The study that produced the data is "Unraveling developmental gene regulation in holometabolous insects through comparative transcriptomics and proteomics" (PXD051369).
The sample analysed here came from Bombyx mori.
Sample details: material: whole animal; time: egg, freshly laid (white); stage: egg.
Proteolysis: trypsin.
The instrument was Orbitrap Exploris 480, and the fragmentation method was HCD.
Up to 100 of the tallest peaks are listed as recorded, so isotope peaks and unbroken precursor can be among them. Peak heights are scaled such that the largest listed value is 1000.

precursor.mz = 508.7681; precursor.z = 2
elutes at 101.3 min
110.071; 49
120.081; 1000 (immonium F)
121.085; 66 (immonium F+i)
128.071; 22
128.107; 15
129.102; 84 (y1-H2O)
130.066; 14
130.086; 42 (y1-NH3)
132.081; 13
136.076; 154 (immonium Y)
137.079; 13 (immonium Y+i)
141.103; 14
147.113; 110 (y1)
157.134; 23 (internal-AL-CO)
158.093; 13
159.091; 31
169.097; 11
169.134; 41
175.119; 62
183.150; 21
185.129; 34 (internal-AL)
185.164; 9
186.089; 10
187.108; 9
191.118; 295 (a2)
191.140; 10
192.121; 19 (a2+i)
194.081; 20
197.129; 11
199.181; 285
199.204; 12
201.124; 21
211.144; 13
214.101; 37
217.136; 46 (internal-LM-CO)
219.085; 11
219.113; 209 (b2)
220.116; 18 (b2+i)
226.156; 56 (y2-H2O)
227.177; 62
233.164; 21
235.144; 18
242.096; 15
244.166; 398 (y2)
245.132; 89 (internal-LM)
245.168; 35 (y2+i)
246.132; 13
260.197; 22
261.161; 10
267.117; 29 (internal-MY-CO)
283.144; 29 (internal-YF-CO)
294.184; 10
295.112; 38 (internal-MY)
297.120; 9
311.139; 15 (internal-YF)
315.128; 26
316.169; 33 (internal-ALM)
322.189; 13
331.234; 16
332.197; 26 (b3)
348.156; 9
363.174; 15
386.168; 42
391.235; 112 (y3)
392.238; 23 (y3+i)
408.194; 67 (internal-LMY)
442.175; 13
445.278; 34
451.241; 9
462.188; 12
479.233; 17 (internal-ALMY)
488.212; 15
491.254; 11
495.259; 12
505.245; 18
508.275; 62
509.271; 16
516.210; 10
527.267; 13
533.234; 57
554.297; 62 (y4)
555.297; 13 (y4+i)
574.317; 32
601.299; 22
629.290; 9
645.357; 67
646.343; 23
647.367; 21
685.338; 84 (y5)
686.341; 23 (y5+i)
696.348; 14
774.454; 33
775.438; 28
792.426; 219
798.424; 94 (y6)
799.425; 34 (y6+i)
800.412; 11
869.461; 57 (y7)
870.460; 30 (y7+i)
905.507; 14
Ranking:
- FALMYFPK, probability 0.99
Formula: C52H73N9O10S | Explained intensity: 66% | Cleavages seen: 7 of 7 | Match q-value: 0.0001 | Source protein: Valine--tRNA ligase (A0A8R1WFH8) | Position in protein: 738-745 | Taxon: Bombyx mori